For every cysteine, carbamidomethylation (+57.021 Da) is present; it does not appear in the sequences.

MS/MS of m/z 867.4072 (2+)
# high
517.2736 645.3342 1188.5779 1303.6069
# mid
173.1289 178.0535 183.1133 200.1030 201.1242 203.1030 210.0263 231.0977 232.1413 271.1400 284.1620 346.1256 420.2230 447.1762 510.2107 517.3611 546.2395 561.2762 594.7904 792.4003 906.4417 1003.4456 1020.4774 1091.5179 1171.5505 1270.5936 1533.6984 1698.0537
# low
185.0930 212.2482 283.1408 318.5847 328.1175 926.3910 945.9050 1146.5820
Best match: VTTEDPANNFQPSTGR
P(correct): 99%
Competing matches: n/a
Mods: none
Chemical formula: C72H112N22O28
Precursor error: -1.0 ppm
Backbone bonds with an ion: 11 of 15
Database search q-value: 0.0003
Observed mass: 1732.800 Da
Peak assignments: 173.1289 (a2) | 183.1133 (b2-H2O) | 185.0930 (int PS) | 201.1242 (b2) | 203.1030 (int TT) | 231.0977 (int TE) | 232.1413 (y2) | 283.1408 (int PAN) | 284.1620 (b3-H2O) | 346.1256 (int TED) | 420.2230 (y4) | 447.1762 (int TTED) | 517.2736 (y5) | 546.2395 (b5) | 594.7904 (y11(2+)) | 645.3342 (y6) | 792.4003 (y7) | 906.4417 (y8) | 1003.4456 (y9-NH3) | 1020.4774 (y9) | 1091.5179 (y10) | 1171.5505 (y11-NH3) | 1188.5779 (y11) | 1303.6069 (y12) | 1533.6984 (y14)

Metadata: Proteins were cut into peptides with trypsin. Run on Q Exactive, fragmented with HCD.